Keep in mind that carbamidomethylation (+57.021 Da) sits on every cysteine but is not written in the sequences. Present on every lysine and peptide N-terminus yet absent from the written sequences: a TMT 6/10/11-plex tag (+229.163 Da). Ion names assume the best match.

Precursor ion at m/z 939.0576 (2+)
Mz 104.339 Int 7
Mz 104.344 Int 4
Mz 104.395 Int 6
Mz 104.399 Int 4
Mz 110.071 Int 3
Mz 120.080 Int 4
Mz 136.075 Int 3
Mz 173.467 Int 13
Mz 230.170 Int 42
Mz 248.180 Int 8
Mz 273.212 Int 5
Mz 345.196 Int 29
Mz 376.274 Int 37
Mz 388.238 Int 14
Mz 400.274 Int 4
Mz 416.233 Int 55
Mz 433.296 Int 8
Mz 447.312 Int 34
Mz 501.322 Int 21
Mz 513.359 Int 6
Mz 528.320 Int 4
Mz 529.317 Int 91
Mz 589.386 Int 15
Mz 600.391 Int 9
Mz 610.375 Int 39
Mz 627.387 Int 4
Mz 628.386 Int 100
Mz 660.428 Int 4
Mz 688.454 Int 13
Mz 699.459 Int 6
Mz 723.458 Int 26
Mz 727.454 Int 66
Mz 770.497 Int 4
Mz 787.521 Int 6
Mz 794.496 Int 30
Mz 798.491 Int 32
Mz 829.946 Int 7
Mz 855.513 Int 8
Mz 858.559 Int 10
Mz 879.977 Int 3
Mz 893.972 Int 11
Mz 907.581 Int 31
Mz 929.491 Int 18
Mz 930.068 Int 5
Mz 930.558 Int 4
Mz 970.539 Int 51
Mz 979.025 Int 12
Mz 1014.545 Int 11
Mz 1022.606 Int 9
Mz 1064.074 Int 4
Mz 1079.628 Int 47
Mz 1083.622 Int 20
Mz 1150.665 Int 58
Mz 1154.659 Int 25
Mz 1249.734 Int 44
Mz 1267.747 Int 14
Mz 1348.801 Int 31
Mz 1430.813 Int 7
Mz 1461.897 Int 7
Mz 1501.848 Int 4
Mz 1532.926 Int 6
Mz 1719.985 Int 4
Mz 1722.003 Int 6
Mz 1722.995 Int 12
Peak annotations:
- 376.274: y_1 +K
- 447.312: y_2 +A
- 610.375: y_3 +Y
- 723.458: y_4 +L
- 794.496: y_5 +A
- 907.581: y_6 +I
- 1022.606: y_7 +D
- 1079.628: y_8 +G
- 1150.665: y_9 +A
- 1249.734: y_10 +V
- 1348.801: y_11 +V
- 1461.897: y_12 +I
- 1532.926: y_13 +A
- 345.196: b_1 +D
- 416.233: b_2 +A
- 529.317: b_3 +I
- 628.386: b_4 +V
- 727.454: b_5 +V
- 798.491: b_6 +A
- 855.513: b_7 +G
- 970.539: b_8 +D
- 1083.622: b_9 +I
- 1154.659: b_10 +A
- 1267.747: b_11 +L
- 1430.813: b_12 +Y
- 1501.848: b_13 +A
- 388.238: a_2
- 501.322: a_3
- 600.391: a_4
- 699.459: a_5
- 770.497: a_6
- 136.075: Imm-Y
- 230.170: cleaved tag
Sequence: DAIVVAGDIALYAK - 0.99
Modified residues: only the fixed ones
Theoretical neutral mass: 1876.1075 Da
Intensity explained: 82%
Bonds covered: 13 of 13
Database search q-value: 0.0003
Protein: Hydroxymethylglutaryl-CoA synthase (CTHT_0043740, G0S8X1)
Location: 166-179
Organism: Chaetomium thermophilum
Order not shown by the fragments: none

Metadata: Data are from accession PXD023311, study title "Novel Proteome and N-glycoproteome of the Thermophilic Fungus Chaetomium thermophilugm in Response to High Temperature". The sample was sourced from Thermochaetoides thermophila. Recorded for this sample: strain: CGMCC 3.17990; material: mycelium; medium: CCM medium; time: 3 days growth; temperature: 30, 50 and 55 °C mixed in one TMT set; fraction: 6. The enzyme used for digestion was trypsin. MS2 spectra: HCD, acquired on Q Exactive Plus.